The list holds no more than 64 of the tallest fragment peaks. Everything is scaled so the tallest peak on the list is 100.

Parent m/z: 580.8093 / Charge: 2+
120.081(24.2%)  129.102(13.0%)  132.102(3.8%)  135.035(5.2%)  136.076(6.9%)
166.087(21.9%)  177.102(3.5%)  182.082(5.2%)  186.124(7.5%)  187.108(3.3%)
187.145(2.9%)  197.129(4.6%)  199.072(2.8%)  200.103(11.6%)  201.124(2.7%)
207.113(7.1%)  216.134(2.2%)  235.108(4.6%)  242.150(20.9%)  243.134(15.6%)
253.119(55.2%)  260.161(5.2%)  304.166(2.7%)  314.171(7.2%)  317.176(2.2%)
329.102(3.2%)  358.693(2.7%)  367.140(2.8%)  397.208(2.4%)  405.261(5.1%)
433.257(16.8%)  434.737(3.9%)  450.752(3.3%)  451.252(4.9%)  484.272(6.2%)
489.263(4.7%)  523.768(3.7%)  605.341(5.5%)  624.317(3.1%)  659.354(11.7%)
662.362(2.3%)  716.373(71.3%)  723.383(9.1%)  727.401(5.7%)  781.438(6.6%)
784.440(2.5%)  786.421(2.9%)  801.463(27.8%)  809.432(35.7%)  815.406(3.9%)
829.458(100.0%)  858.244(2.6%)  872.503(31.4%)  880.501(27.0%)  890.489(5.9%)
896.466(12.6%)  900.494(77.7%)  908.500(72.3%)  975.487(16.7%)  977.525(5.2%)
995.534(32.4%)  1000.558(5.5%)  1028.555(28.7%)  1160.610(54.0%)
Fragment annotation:
mz,ion
166.087,y1
253.119,y2
975.487,y9
186.124,b2
605.341,b6
662.362,b7
809.432,b8
908.500,b9
995.534,b10
235.108,y2-H2O
890.489,b9-H2O
977.525,b10-H2O
489.263,b10-H2O 2+
781.438,a8
880.501,a9
1160.610,precursor
304.166,int. GFV
120.081,Imm-F
Best match: GKSKGFGFVSF
P(correct): 0.99
PTMs: none
Calculated monoisotopic mass: 1159.6026 Da
Share of listed intensity explained: 40%
Cleavages seen: 6 of 10
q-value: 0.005
Stretches of unproven order: G1-K2, S3-F6

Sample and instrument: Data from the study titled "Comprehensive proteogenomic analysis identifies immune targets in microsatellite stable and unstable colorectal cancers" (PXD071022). In terms of species, the sample is from Homo sapiens. Sample details: material: primary tumor tissue (colon); clinical group: colorectal adenocarcinoma; extract: HLA class I peptides (W6/32 immunoprecipitation). Protease: none. MS instrument: Orbitrap Ascend.